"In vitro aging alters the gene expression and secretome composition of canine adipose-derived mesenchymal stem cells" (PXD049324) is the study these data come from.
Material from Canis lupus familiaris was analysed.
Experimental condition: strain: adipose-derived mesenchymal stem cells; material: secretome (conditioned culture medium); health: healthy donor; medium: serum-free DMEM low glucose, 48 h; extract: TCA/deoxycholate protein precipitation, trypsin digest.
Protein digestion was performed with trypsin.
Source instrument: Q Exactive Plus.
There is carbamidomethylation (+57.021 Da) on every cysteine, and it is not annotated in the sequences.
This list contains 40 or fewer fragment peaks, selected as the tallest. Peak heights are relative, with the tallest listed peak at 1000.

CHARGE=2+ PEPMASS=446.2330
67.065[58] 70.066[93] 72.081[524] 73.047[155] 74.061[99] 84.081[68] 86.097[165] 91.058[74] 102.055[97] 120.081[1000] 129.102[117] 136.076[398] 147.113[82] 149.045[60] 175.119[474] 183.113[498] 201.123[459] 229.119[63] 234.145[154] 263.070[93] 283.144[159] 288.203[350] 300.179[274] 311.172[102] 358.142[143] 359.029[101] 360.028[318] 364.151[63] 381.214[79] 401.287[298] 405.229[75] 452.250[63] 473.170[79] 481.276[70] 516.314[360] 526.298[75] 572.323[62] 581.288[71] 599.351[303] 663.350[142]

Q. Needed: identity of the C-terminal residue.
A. The residue is arginine (R).

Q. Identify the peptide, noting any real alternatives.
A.
1. EVM(+15.99)DLLR: 99%

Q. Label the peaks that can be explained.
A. 72.081 -> imm. V | 175.119 -> y1 | 201.123 -> a2 | 516.314 -> y4 | 288.203 -> y2 | 599.351 -> y5-CH4SO | 401.287 -> y3 | 86.097 -> imm. L/I | 358.142 -> b3-H2O | 663.350 -> y5 | 102.055 -> a1 | 473.170 -> b4-H2O | 229.119 -> b2

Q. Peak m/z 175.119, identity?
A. m/z 175.119: y1, the last residue (R), charge 1+.

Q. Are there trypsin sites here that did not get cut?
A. No missed sites.

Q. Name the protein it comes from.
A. Laminin subunit gamma-1 (LAMC1, A0A8C0M627), residues 1080 to 1086; it is shared, with other genes numbering 1.

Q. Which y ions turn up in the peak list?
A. y1, y2, y3, y4 and y5.